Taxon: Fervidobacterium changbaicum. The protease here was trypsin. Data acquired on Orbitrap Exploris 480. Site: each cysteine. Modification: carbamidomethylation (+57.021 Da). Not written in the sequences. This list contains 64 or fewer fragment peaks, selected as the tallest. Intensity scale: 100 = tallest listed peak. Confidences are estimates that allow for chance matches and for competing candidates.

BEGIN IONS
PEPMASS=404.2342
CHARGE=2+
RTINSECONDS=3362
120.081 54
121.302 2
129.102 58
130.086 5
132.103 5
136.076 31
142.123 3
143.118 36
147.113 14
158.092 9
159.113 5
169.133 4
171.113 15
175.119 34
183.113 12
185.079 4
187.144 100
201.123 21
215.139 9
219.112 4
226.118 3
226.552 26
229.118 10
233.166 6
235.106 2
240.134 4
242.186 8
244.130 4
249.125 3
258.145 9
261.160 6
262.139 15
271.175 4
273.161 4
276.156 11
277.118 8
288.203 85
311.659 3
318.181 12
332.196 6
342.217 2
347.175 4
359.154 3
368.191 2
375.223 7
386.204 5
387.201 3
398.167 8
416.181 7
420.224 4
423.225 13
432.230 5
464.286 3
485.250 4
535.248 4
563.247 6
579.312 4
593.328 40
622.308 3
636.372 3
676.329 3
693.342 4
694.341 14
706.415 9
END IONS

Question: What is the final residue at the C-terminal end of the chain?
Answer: K, lysine.

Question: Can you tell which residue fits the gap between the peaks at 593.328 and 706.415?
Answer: Observed difference: 113.087. Matching residue: leucine or isoleucine (L/I). Residue mass: 113.084.

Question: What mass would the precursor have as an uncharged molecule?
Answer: Take the m/z, subtract 1.00728, multiply what remains by 2, and you get 806.454 Da.

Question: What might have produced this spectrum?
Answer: TLGLFEK (good)

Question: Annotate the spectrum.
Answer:
m/z 147.11: y1
m/z 276.16: y2
m/z 423.23: y3
m/z 593.33: y5
m/z 706.42: y6
m/z 215.14: b2
m/z 129.10: y1-H2O
m/z 130.09: y1-NH3
m/z 258.15: y2-H2O
m/z 187.14: a2
m/z 318.18: internal-GLF
m/z 120.08: imm(F)

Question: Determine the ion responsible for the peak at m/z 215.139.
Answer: m/z 215.139 is due to b2, that is, the first 2 residues (TL), charge 1+.

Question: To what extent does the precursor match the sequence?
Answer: Against the calculated m/z of 404.2342, the error is +0.1 ppm.

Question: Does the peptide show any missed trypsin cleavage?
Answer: None present.